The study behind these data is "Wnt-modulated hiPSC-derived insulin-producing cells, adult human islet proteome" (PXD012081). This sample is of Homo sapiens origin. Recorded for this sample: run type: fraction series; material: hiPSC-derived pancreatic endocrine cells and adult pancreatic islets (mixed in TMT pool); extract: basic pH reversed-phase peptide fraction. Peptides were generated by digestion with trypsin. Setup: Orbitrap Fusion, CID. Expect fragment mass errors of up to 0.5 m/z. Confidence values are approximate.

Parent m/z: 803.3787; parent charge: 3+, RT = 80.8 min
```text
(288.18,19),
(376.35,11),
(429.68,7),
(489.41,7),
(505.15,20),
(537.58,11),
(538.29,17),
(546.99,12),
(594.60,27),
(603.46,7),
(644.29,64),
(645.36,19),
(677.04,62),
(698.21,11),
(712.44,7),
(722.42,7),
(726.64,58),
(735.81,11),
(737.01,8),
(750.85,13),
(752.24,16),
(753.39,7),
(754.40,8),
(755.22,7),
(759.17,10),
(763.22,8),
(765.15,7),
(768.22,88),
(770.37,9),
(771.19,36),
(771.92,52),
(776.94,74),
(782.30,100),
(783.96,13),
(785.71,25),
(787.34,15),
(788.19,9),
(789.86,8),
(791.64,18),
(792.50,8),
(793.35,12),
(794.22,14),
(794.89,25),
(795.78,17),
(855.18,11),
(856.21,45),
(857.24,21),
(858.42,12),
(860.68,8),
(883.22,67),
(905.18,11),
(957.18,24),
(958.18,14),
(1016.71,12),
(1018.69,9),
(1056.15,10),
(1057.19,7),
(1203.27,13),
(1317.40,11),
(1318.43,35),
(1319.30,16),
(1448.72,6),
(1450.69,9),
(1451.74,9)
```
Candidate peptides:
- (tmt)-AEMHC(cam)FSIM(ox)VTPDPSTPSR | 99%
Share of listed intensity explained: 38%; Backbone bonds with an ion: 9 of 18; Protein match: tRNA (34-2'-O)-methyltransferase regulator WDR6 (WDR6, Q9NNW5); Residues: 809-827; Species: Homo sapiens; Observed mass: 2407.114 Da; Order not shown by the fragments: A1-H4, F6-I8, S15-R19
Peak assignments:
b5++: 429.68
y5+: 546.99
b8++: 603.46
y6+: 644.29
y6+ iso1: 645.36
b9++: 677.04
b4+: 698.21
b10++: 726.64
y7+: 759.17
b11++: 776.94
y8+: 856.21
y8+ iso1: 857.24
b13++: 883.22
y9+: 957.18
y9+ iso1: 958.18
y11+: 1203.27